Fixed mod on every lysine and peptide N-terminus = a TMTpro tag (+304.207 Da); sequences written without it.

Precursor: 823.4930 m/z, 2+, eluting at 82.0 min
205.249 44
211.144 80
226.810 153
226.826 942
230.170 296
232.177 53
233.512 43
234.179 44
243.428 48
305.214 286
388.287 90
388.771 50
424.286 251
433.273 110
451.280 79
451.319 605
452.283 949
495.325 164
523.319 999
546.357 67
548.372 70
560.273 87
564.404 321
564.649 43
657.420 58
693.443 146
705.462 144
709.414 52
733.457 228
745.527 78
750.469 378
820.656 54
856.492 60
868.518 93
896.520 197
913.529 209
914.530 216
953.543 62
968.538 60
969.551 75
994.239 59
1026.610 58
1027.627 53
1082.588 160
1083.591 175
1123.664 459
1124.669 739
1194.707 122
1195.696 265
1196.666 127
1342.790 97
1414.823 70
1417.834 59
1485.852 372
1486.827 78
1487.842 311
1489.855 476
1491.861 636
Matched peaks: b(2) 523.319, b(1) 452.283, y(1) 451.319, y(7) 1123.664, y(4) 750.469, y(2) 564.404, whole tag 305.214, a(1) 424.286, b(4) 733.457, y(5) 13C 914.530, y(5) 913.529, b(5) 896.520, b(7) 13C 1083.591, a(2) 495.325, b(7) 1082.588, y(3) 693.443, a(4) 705.462, y(8) 1194.707, internal PLYGE 560.273, internal PL 211.144, b(6) 953.543, y(6) 1026.610
Interpretation: FAPLYGELK - secure
PTMs: only the fixed ones; Molecular formula: C67[13C]14H126N12[15N]4O19; Calculated monoisotopic mass: 1644.9736 Da; Intensity explained: 51%; Cleavages seen: 8 of 8; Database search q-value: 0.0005; Observed mass: 1644.971 Da; Stretches of unproven order: none

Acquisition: The proteins underwent trypsin digestion. What were the spectra measured on? Orbitrap Fusion Lumos.